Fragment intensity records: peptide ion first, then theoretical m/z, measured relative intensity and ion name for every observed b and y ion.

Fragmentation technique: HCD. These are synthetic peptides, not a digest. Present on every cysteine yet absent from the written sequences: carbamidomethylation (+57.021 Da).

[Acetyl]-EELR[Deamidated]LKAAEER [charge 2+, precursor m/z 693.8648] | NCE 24
(175.119, 27) [y1]
(301.103, 40) [b2]
(304.162, 100) [y2]
(414.187, 62) [b3]
(433.204, 22) [y3]
(504.241, 28) [y4]
(543.817, 42) [y9(2+)]
(571.272, 28) [b4]
(575.278, 67) [y5]
(608.338, 69) [y10(2+)]
(703.373, 56) [y6]
(816.457, 89) [y7]
(883.488, 11) [b7]
(954.525, 9) [b8]
(973.543, 22) [y8]
(1083.568, 35) [b9]
(1212.611, 10) [b10]

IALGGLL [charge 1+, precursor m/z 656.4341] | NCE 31
(132.102, 5) [y1]
(185.128, 50) [b2]
(245.186, 15) [y2]
(298.213, 15) [b3]
(302.207, 6) [y3]
(355.234, 8) [b4]
(359.229, 12) [y4]
(412.255, 100) [b5]
(472.313, 24) [y5]
(525.340, 29) [b6]
(543.350, 7) [y6]

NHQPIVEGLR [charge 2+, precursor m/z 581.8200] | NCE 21
(252.109, 84) [b2]
(345.224, 6) [y3]
(380.168, 62) [b3]
(456.269, 4) [y8(2+)]
(474.267, 4) [y4]
(524.799, 16) [y9(2+)]
(783.472, 100) [y7]
(818.416, 2) [b7]
(911.531, 40) [y8]